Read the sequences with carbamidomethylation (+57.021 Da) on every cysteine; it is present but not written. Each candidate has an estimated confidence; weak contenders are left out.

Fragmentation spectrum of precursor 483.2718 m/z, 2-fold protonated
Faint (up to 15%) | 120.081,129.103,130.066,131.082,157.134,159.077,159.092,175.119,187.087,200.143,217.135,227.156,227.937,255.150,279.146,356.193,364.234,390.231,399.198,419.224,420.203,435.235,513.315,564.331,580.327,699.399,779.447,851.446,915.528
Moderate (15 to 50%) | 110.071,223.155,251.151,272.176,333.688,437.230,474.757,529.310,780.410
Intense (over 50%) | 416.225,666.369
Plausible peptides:
  WIHLPSGR: 99%
Elemental formula: C45H68N14O10 | Theoretical neutral mass: 964.5243 Da | Precursor error: +4.9 ppm | Explained intensity: 77% | Cleavages seen: 5 of 7 | Neutral mass: 964.529 Da | Residues whose order the peaks leave open: P5-G7
Interpreted peaks:
110.071,immonium H
159.092,immonium W
175.119,y1
223.155,internal IH-CO
251.151,internal IH
272.176,a2
333.688,y6++
364.234,internal IHL
390.231,y7++
399.198,y4-NH3
416.225,y4
419.224,b3-H2O
435.235,internal HLPS
437.230,b3
474.757,prec-NH3++
529.310,y5
666.369,y6
779.447,y7

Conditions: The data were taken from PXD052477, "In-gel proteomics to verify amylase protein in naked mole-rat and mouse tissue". Species listed for the study: Mus musculus and Heterocephalus glaber. Recorded for this sample: extract: in-gel tryptic digest. The proteins were cleaved with trypsin. The spectra come from Orbitrap Exploris 480, and fragmentation was by HCD.